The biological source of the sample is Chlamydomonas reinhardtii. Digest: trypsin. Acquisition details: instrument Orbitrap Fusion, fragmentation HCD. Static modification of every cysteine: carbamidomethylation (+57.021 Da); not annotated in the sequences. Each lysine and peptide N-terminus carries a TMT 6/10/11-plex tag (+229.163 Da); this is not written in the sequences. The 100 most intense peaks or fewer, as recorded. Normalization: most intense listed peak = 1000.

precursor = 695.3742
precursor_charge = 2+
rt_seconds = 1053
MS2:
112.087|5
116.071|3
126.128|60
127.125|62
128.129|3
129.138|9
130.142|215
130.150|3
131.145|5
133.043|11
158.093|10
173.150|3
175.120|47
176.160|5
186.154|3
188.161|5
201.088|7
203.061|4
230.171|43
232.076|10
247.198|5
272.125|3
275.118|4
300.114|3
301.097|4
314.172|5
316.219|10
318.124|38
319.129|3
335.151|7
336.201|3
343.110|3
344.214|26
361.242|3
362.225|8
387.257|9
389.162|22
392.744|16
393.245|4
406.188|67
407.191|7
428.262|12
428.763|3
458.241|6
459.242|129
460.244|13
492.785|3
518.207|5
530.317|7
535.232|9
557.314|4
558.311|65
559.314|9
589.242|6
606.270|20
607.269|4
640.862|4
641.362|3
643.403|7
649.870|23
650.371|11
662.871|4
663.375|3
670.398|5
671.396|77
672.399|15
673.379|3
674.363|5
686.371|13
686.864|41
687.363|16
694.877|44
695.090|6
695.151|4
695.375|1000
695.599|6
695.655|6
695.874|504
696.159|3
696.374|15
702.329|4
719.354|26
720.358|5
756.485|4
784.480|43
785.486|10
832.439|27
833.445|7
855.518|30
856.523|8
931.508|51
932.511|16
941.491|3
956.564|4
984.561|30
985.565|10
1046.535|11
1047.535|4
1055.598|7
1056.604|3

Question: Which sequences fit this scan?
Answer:
1. NDVILAEACR (99%)

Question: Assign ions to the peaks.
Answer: 112.087 (imm R-NH3), 126.128 (reporter), 127.125 (reporter), 128.129 (reporter), 129.138 (reporter), 130.142 (reporter), 131.145 (reporter), 133.043 (imm C(cam)), 158.093 (y1-NH3), 175.120 (y1), 201.088 (internal AE), 230.171 (tag ion), 232.076 (internal AC), 272.125 (internal AEA), 314.172 (internal LAE), 316.219 (a1), 318.124 (y2-NH3), 319.129 (y2-NH3 13C), 335.151 (y2), 344.214 (b1), 389.162 (y3-NH3), 406.188 (y3), 407.191 (y3 13C), 459.242 (b2), 460.244 (b2 13C), 518.207 (y4-NH3), 530.317 (a3), 535.232 (y4), 558.311 (b3), 559.314 (b3 13C), 589.242 (y5-NH3), 606.270 (y5), 607.269 (y5 13C), 643.403 (a4), 671.396 (b4), 672.399 (b4 13C), 686.371 (parent-H2O++), 686.864 (parent-NH3++), 687.363 (parent-NH3++ 13C), 695.375 (parent++), 695.874 (parent++ 13C), 696.374 (parent++ 13C2), 702.329 (y6-NH3), 719.354 (y6), 720.358 (y6 13C), 756.485 (a5), 784.480 (b5), 785.486 (b5 13C), 832.439 (y7), 833.445 (y7 13C), 855.518 (b6), 856.523 (b6 13C), 931.508 (y8), 932.511 (y8 13C), 956.564 (a7), 984.561 (b7), 985.565 (b7 13C), 1046.535 (y9), 1047.535 (y9 13C), 1055.598 (b8), 1056.604 (b8 13C)

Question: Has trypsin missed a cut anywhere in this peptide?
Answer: None present.

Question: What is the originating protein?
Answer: Golgi apparatus protein 1 (CHLRE_01g005050v5, A8JFZ2), residues 545 to 554.